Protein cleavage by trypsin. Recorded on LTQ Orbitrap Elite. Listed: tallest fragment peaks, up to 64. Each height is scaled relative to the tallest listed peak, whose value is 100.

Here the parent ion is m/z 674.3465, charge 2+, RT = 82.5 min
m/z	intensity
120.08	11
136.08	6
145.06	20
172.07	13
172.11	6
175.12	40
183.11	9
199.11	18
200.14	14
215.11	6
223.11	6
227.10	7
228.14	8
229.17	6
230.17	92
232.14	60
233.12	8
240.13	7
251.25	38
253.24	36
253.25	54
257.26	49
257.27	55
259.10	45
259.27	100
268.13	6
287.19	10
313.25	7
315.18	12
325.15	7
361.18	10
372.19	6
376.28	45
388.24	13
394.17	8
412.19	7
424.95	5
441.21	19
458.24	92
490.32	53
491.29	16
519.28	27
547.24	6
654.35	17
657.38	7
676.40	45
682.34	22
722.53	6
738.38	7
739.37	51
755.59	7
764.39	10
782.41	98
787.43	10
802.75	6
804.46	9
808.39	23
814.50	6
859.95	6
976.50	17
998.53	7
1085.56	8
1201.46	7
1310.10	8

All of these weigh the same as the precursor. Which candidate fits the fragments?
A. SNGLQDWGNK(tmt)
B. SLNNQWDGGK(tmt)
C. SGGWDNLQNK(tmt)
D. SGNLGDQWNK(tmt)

D, namely SGNLGDQWNK(tmt).

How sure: near certain, 99%
Labelled peaks: b(2) 145.06, intact tag 230.17, b(3) 259.10, b(4) 372.19, y(1) 376.28, b(5)-NH3 412.19, y(2) 490.32, y(3) 676.40, y(4)-NH3 787.43, y(4) 804.46, y(6) 976.50